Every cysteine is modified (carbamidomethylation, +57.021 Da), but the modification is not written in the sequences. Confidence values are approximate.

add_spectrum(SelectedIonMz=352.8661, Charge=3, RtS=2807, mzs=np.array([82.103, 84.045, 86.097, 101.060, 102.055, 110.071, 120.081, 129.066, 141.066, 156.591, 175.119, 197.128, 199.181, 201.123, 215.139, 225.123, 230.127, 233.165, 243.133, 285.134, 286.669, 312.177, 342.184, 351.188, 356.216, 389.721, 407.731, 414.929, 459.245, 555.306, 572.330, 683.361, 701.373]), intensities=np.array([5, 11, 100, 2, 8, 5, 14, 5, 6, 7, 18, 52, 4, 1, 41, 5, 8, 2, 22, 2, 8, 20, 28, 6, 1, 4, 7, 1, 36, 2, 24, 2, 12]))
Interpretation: ELLEIFHR, probability 99%
PTMs: none; Formula: C49H77N13O13; Calculated mass: 1055.5764 Da; Mass error: +0.1 ppm; Matched intensity: 82%; Cleavages seen: 6 of 7; From protein: Branched-chain-amino-acid aminotransferase (ilvE, Q0RDJ5); Protein positions: 273-280; Organism: Frankia alni; Measured neutral mass: 1055.576 Da; Order taken from the database: E1-L2
Annotated peaks: immonium E-H2O (84.045) | immonium L/I (86.097) | a1 (102.055) | immonium H (110.071) | immonium F (120.081) | y2^2+ (156.591) | y1 (175.119) | a2 (215.139) | b2-H2O (225.123) | y3^2+ (230.127) | b2 (243.133) | FH internal (285.134) | y4^2+ (286.669) | y2 (312.177) | y5-H2O^2+ (342.184) | y5^2+ (351.188) | b3 (356.216) | y6^2+ (407.731) | y3 (459.245) | y4-NH3 (555.306) | y4 (572.330) | y5-H2O (683.361) | y5 (701.373)

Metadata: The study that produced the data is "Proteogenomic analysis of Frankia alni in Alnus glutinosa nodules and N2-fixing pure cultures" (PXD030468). organism=Frankia alni. Recorded for this sample: strain: ACN14a. Digestion was done with trypsin. Instrument = Q Exactive HF.